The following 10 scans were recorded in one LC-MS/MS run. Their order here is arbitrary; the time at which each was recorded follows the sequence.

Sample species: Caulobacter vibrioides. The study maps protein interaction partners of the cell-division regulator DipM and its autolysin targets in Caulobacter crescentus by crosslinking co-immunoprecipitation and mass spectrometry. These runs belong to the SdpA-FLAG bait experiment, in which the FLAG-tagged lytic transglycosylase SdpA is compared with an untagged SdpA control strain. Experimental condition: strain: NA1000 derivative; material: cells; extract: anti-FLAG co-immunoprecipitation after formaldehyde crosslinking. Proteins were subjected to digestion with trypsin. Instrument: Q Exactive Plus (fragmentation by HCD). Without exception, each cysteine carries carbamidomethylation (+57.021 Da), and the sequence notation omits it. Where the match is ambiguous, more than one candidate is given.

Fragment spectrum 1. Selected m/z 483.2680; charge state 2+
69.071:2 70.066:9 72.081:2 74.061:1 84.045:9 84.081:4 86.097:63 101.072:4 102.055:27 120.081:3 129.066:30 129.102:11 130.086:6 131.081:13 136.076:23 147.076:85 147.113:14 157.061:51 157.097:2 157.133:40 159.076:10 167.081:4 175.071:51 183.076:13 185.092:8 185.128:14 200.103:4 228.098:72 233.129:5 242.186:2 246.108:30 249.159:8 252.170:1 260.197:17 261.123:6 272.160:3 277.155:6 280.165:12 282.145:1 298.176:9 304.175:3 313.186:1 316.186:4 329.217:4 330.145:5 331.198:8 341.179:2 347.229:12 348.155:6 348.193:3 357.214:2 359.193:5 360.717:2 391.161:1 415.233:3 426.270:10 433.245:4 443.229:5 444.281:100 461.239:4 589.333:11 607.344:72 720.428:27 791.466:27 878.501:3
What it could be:
- SSAIYPSLK	0.99
Fragment ions: y1 (147.113); y2 (260.197); y3 (347.229); y4 (444.281); y5 (607.344); y5++ (304.175); y6 (720.428); y6++ (360.717); y7 (791.466); y8 (878.501); b2 (175.071); b3 (246.108); b4 (359.193); y1-H2O (129.102); y1-NH3 (130.086); y2-H2O (242.186); y3-H2O (329.217); y4-H2O (426.270); y5-H2O (589.333); b2-H2O (157.061); b3-H2O (228.098); b4-H2O (341.179); a2 (147.076); a4 (331.198); int SA-CO (131.081); int PS-CO (157.097); int AI-CO (157.133); int SA (159.076); int PS-H2O (167.081); int PS (185.092); int AI (185.128); int YP-CO (233.129); int IY-CO (249.159); int YP (261.123); int SAI (272.160); int IY (277.155); int PSL-H2O (280.165); int PSL (298.176); int YPS-H2O (330.145); int YPS (348.155); int AIY (348.193); int IYPS (461.239); imm P (70.066); imm K-NH3 (84.081); imm L/I (86.097); imm Y (136.076)
RT (min): 27.6

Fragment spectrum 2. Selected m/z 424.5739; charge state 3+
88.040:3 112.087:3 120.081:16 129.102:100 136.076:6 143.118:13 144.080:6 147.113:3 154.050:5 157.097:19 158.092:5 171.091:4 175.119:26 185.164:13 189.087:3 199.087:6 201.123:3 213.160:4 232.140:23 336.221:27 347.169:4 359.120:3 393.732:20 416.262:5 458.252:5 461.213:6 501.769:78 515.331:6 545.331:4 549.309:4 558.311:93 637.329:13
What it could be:
- GVISEDRVAIGR	0.99
Fragment ions: y1 (175.119); y2 (232.140); y4 (416.262); y5 (515.331); y6++ (336.221); y7++ (393.732); y8++ (458.252); y9++ (501.769); y10++ (558.311); b2 (157.097); y1-NH3 (158.092); a2 (129.102); int VI-CO (185.164); int IS (201.123); int VI (213.160); imm D (88.040); imm R-NH3 (112.087)
RT (min): 23.6

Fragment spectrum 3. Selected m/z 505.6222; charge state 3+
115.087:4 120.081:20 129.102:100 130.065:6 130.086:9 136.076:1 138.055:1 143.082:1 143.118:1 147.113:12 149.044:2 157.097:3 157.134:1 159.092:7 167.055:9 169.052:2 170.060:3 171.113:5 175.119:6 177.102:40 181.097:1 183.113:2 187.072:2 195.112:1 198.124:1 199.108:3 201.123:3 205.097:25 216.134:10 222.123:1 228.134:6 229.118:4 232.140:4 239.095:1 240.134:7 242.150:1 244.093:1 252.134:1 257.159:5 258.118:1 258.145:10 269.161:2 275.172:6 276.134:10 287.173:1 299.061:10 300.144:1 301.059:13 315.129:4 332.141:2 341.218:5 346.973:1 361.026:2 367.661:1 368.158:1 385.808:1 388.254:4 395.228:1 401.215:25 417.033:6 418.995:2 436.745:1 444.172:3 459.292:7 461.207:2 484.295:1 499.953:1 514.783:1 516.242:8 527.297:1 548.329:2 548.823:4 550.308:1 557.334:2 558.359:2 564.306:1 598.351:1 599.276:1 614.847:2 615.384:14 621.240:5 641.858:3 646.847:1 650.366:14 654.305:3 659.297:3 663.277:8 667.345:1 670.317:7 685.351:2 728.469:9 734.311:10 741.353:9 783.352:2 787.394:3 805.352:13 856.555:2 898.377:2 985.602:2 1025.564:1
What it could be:
- SKADQEKLGVALQK	0.99
Fragment ions: y1 (147.113); y2 (275.172); y3 (388.254); y4 (459.292); y5 (558.359); y6 (615.384); y7 (728.469); y8 (856.555); y9 (985.602); y10++ (557.334); y11++ (614.847); y12++ (650.366); b2 (216.134); b3 (287.173); b6 (659.297); b7 (787.394); b11++ (564.306); y1-H2O (129.102); y1-NH3 (130.086); y2-H2O (257.159); y2-NH3 (258.145); y6-NH3 (598.351); y9-H2O++ (484.295); y10-H2O++ (548.329); y10-NH3++ (548.823); y12-NH3++ (641.858); b2-H2O (198.124); b2-NH3 (199.108); b3-H2O (269.161); p-NH3+++ (499.953); int GVA (228.134); int ADQ (315.129); int LGVA (341.218); int ADQE (444.172)
Looks chimeric with: GFAAM[Oxidation]DPER [z=2] - y1 (175.119); b2 (205.097); b3 (276.134); y3 (401.215); y4 (516.242); y5 (663.277); y6 (734.311); y7 (805.352)
RT (min): 16.8

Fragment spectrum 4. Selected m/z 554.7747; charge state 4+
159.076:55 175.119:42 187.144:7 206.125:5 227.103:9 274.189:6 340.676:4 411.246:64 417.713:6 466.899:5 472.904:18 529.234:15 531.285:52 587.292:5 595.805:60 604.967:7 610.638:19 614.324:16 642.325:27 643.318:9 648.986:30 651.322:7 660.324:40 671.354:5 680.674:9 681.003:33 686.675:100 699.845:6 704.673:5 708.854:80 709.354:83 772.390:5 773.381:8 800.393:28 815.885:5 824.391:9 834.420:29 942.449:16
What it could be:
- SALDRQEPEEARPGPGDHVR	0.99
Fragment ions: y1 (175.119); y2 (274.189); y3 (411.246); y3++ (206.125); y6++ (340.676); y8 (834.420); y8++ (417.713); y10++ (531.285); y11++ (595.805); y12++ (660.324); y13++ (708.854); y13+++ (472.904); y14++ (773.381); y16+++ (610.638); y17+++ (648.986); y18+++ (686.675); b2 (159.076); b6 (671.354); b7 (800.393); y11-NH3++ (587.292); y12-H2O++ (651.322); y13-H2O++ (699.845); a7 (772.390); int EP (227.103); int DRQE (529.234); y13++ M+1 (709.354)
RT (min): 12.6

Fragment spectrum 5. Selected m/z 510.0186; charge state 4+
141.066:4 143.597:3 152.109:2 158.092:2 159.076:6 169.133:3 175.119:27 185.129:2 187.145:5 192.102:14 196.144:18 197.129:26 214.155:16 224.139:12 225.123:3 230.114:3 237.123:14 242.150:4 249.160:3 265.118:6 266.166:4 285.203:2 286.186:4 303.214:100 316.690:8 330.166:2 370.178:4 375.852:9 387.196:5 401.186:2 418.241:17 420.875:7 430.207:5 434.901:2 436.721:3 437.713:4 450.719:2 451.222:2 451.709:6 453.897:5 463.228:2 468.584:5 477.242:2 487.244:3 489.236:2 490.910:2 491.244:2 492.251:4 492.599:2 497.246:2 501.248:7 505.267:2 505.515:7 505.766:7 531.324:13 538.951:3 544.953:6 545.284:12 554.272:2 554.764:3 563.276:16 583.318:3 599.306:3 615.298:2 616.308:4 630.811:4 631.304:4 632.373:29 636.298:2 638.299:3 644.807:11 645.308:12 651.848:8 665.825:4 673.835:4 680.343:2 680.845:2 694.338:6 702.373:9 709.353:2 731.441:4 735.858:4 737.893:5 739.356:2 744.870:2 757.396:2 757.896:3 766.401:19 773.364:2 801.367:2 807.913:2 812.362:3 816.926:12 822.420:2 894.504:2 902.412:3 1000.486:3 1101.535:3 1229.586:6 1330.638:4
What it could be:
- QLYTGATHRDYVTLDKR	0.99
Fragment ions: y1 (175.119); y2 (303.214); y2++ (152.109); y3 (418.241); y4 (531.324); y4++ (266.166); y5 (632.373); y5++ (316.690); y6 (731.441); y7 (894.504); y8++ (505.267); y9++ (583.318); y10++ (651.848); y10+++ (434.901); y11++ (702.373); y11+++ (468.584); y12++ (737.893); y13++ (766.401); y14++ (816.926); y14+++ (544.953); y15+++ (599.306); b2 (242.150); b8++ (436.721); y1-NH3 (158.092); y2-H2O (285.203); y2-NH3 (286.186); y2-NH3++ (143.597); y13-H2O++ (757.396); y13-NH3++ (757.896); y14-H2O++ (807.913); b2-H2O (224.139); b2-NH3 (225.123); b4-NH3 (489.236); b6-H2O (616.308); b11-H2O++ (644.807); b12-H2O++ (694.338); b13-H2O++ (744.870); a2 (214.155); p-H2O++++ (505.515); p-NH3++++ (505.766); int TG-H2O (141.066); int TG (159.076); int TGA (230.114); int YT-CO (237.123); int YT (265.118); int TLD (330.166); y14+++ M+1 (545.284); b11-H2O++ M+1 (645.308)
RT (min): 19.6

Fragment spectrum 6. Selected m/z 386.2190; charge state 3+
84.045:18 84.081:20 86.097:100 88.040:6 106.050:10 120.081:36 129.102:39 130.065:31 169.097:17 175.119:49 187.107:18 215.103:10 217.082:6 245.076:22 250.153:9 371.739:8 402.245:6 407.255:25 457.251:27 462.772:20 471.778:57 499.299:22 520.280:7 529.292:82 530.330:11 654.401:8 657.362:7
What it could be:
- VDEAANLLRR	0.99
Fragment ions: y1 (175.119); y6++ (371.739); y7++ (407.255); y8++ (471.778); y9++ (529.292); b2 (215.103); y5-NH3 (654.401); y8-H2O++ (462.772); a2 (187.107); int DE-CO (217.082); int DE (245.076); imm E-H2O (84.045); imm L/I (86.097); imm D (88.040)
RT (min): 23.3

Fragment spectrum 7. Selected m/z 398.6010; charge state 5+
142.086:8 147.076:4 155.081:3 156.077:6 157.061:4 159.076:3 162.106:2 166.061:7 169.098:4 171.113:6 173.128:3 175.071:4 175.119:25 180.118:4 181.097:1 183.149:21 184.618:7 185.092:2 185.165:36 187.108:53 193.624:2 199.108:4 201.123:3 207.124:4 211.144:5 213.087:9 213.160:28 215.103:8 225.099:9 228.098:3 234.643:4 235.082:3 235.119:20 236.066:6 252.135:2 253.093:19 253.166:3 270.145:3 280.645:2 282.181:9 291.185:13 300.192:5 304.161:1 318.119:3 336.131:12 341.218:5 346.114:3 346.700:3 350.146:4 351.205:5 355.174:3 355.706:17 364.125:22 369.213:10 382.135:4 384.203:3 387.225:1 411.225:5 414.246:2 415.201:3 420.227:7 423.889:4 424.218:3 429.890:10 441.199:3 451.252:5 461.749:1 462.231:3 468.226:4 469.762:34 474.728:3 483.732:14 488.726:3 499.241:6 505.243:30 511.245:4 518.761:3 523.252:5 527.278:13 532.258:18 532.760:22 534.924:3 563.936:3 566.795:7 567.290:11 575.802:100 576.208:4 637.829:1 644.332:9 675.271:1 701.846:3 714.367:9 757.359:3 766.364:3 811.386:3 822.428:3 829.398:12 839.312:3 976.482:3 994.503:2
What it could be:
- VLSSAEDHPDVEELHRR	0.99
Fragment ions: y1 (175.119); y3++ (234.643); y4++ (291.185); y5++ (355.706); y6++ (420.227); y7++ (469.762); y8++ (527.278); y9++ (575.802); y9+++ (384.203); y10++ (644.332); y10+++ (429.890); y11++ (701.846); y12++ (766.364); y12+++ (511.245); y13+++ (534.924); y14+++ (563.936); b2 (213.160); b3 (300.192); b4 (387.225); y3-NH3 (451.252); y5-H2O++ (346.700); y6-NH3 (822.428); y6-H2O++ (411.225); y8-NH3++ (518.761); y9-H2O++ (566.795); y9-NH3++ (567.290); y12-H2O++ (757.359); b3-H2O (282.181); b4-H2O (369.213); a2 (185.165); int SS-CO (147.076); int SS-H2O (157.061); int SA (159.076); int LS-CO (173.128); int SS (175.071); int PD-CO (185.092); int DV-CO (187.108); int LS (201.123); int HP-CO (207.124); int PD (213.087); int DV (215.103); int DH-CO (225.099); int HP (235.119); int DH (253.093); int DHP (350.146); int EDH-H2O (364.125); int EDH (382.135); int PDVE (441.199)
RT (min): 16.9

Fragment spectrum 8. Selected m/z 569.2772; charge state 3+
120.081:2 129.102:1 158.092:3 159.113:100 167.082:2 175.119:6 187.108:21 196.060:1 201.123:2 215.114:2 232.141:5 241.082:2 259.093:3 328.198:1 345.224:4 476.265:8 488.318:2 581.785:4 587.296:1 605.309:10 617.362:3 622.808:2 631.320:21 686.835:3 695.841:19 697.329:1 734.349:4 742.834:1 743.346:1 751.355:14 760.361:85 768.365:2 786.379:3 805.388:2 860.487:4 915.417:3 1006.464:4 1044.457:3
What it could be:
- SVEEVRSNAEEMLGR	0.99
Fragment ions: y1 (175.119); y2 (232.141); y3 (345.224); y4 (476.265); y5 (605.309); y6 (734.349); y7 (805.388); y9 (1006.464); y10++ (581.785); y11++ (631.320); y12++ (695.841); y13++ (760.361); b2 (187.108); y1-NH3 (158.092); y2-NH3 (215.114); y3-NH3 (328.198); y5-H2O (587.296); y11-NH3++ (622.808); y12-H2O++ (686.835); y13-H2O++ (751.355); a2 (159.113); int EE-H2O (241.082); int EE (259.093)
RT (min): 29.4

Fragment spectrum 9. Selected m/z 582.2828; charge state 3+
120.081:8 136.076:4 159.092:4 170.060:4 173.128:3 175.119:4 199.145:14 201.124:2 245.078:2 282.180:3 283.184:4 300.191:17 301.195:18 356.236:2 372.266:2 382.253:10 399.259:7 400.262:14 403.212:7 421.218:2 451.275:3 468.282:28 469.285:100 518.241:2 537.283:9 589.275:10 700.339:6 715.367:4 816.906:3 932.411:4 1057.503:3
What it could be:
- AHGGTLYLDEVADMPR	0.99
Fragment ions: y1 (175.119); y3 (403.212); y4 (518.241); y5 (589.275); y8 (932.411); b6 (537.283); b7 (700.339); b10 (1057.503); imm Y (136.076)
RT (min): 42.0

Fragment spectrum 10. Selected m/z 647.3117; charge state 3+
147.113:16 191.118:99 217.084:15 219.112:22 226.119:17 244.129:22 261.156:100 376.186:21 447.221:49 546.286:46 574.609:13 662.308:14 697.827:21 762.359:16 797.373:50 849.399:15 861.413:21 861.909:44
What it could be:
- AFKDGLKDESSSEVADNK	0.99
Fragment ions: y1 (147.113); y2 (261.156); y3 (376.186); y4 (447.221); y5 (546.286); y7 (762.359); y8 (849.399); y15++ (797.373); y16++ (861.413); y16+++ (574.609); b2 (219.112); b13++ (697.827); y2-NH3 (244.129); a2 (191.118); int ES (217.084)
RT (min): 14.7